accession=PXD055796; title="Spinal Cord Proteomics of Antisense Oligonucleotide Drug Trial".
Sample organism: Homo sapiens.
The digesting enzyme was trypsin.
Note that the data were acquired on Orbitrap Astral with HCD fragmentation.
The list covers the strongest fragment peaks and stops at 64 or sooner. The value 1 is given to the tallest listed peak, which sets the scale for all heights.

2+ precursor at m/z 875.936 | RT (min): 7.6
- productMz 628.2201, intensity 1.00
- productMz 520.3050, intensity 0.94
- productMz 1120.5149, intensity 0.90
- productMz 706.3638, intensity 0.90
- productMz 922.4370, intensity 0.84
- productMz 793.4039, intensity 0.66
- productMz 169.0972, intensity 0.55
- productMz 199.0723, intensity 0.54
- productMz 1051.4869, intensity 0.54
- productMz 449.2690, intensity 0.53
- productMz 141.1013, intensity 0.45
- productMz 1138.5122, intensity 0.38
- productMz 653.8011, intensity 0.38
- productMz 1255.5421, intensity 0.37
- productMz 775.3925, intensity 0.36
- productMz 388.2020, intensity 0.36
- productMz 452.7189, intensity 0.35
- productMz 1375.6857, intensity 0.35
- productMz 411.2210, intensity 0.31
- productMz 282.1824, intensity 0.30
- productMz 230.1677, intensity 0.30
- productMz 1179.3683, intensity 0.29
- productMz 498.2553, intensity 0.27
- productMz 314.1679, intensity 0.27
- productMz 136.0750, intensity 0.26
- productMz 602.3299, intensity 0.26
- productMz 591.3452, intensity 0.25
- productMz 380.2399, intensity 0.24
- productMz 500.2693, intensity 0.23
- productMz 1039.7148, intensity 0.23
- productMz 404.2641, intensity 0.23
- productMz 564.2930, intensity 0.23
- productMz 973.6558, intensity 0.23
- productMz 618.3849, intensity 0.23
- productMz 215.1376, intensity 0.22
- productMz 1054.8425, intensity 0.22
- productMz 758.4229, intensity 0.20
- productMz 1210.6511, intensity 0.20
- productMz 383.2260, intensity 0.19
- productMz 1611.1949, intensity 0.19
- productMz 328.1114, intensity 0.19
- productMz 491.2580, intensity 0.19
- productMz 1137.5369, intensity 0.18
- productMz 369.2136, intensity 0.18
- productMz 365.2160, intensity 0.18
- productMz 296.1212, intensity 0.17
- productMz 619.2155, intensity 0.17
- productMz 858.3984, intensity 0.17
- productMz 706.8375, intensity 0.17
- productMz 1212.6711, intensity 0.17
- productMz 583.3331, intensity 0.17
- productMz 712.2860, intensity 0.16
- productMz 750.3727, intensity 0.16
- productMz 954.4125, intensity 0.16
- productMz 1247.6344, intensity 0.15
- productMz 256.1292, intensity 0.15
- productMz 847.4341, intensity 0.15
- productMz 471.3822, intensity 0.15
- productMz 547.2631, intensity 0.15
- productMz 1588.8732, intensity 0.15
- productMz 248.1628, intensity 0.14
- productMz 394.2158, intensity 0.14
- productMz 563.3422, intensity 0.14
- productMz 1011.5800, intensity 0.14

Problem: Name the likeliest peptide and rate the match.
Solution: [+304.2071]-GSAADSEESPAIEAI
Confidence: 0.99

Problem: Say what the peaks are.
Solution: 449.2690 [b2], 520.3050 [b3], 591.3452 [b4], 706.3638 [b5], 793.4039 [b6], 922.4370 [b7], 1051.4869 [b8], 1138.5122 [b9], 314.1679 [y3-H2O], 775.3925 [b6-H2O], 1120.5149 [b9-H2O], 256.1292 [internal SPA], 282.1824 [internal PAI], 369.2136 [internal SPAI], 411.2210 [internal PAIE]

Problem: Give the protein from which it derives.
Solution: Delta-aminolevulinic acid dehydratase (ALAD, P13716), residues 91 to 105.